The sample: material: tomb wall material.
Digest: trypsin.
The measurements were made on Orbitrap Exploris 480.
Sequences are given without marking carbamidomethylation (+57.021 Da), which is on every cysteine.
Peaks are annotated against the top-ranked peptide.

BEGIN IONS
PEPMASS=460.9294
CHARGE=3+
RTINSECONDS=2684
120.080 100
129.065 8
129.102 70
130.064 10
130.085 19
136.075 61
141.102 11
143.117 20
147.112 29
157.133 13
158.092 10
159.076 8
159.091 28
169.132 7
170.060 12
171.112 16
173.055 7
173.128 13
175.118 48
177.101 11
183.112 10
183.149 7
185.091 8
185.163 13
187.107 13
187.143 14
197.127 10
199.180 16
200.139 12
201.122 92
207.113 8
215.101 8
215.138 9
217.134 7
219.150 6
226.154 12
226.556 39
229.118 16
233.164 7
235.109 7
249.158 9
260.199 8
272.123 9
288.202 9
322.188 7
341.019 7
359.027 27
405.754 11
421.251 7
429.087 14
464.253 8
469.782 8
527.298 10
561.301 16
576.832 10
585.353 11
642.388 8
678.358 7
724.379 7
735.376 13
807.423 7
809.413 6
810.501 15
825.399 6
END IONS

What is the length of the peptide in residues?
Residue count: 13.

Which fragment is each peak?
147.112,y1
585.353,y5
810.501,y7
405.754,y7++
469.782,y9++
527.298,y10++
576.832,y11++
229.118,b2
129.102,y1-H2O
130.085,y1-NH3
201.122,a2
272.123,internal VDG

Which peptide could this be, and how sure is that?
#1 DLVDGAPKPVLEK (confidence 99%)

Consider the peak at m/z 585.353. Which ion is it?
For m/z 585.353, the assignment is y5: the last 5 residues (PVLEK), charge 1+.

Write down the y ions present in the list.
y1, y5, y7, y9, y10 and y11.

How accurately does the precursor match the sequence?
The calculated value is m/z 460.9293, and the resulting error is +0.2 ppm.